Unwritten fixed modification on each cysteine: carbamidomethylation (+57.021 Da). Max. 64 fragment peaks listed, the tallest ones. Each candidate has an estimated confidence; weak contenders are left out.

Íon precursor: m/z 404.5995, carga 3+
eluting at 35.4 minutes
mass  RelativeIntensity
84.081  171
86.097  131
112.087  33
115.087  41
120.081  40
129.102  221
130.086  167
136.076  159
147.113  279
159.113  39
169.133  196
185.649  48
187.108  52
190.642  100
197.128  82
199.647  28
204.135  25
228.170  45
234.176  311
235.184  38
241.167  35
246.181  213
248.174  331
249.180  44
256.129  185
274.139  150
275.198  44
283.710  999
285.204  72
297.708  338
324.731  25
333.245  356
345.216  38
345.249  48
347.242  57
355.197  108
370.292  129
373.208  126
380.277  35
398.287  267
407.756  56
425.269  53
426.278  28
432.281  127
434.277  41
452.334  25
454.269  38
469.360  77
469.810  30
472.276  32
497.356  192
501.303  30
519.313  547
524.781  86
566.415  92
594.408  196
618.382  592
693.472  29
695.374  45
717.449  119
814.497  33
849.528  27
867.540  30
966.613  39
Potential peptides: {"RKLPVVSSVVK": 0.99}
Mass error: +0.4 ppm
Explained intensity: 66%
Source protein: Zinc finger CCCH domain-containing protein 14 (ZC3H14, Q6PJT7)
Position in protein: 294-304
Taxon: Homo sapiens
Residues whose order the peaks leave open: R1-K2
Ion assignments:
  147.113 y1
  246.181 y2
  345.249 y3
  432.281 y4
  519.313 y5
  618.382 y6
  717.449 y7
  814.497 y8
  407.756 y8^2
  285.204 b2
  398.287 b3
  199.647 b3^2
  248.174 b4^2
  594.408 b5
  297.708 b5^2
  693.472 b6
  347.242 b6^2
  867.540 b8
  434.277 b8^2
  966.613 b9
  129.102 y1-H2O
  130.086 y1-NH3
  228.170 y2-H2O
  501.303 y5-H2O
  380.277 b3-H2O
  190.642 b3-H2O^2
  849.528 b8-H2O
  425.269 b8-H2O^2
  370.292 a3
  566.415 a5
  159.113 internal VS-CO
  169.133 internal PV-CO
  187.108 internal VS
  197.128 internal PV
  256.129 internal VSS-H2O
  274.139 internal VSS
  373.208 internal VVSS
  84.081 imm K-NH3
  86.097 imm L/I
  112.087 imm R-NH3

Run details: Sample organism: Homo sapiens. Proteolytic enzyme: trypsin. Note that fragmentation was by HCD.